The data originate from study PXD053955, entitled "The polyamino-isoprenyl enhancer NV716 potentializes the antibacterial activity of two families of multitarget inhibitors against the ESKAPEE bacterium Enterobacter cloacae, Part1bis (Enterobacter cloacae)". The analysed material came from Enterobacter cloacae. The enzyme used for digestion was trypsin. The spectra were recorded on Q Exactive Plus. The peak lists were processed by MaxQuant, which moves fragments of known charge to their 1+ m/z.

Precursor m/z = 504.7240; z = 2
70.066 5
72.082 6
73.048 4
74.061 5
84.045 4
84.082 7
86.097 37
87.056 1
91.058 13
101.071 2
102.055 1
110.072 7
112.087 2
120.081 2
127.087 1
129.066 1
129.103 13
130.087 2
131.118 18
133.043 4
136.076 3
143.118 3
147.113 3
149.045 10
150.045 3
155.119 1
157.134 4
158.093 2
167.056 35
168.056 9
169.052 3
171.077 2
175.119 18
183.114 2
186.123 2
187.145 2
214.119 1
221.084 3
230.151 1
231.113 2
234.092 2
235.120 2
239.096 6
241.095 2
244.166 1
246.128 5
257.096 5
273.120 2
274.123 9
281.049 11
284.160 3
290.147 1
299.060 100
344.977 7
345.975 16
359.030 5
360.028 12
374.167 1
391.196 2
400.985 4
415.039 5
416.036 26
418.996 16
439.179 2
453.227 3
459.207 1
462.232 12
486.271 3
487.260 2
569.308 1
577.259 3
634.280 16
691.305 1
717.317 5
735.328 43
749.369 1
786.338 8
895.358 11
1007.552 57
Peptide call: LC[Carbamidomethyl]TGDATDR, confident, 99%
Chemical formula: C38H65N13O17S; Calculated monoisotopic mass: 1007.4342 Da; Precursor mass error: -0.8 ppm; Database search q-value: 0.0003
Assignments: immonium T = 74.061, immonium L/I = 86.097, immonium R-NH3 = 112.087, immonium C(cam) = 133.043, y1-NH3 = 158.093, y1 = 175.119, a2 = 246.128, y2-NH3 = 273.120, b2 = 274.123, y2 = 290.147, y3-NH3 = 374.167, y3 = 391.196, y8-H2O 2+ = 439.179, y4 = 462.232, y5 = 577.259, y6 = 634.280, y7-H2O = 717.317, y7 = 735.328, y8 = 895.358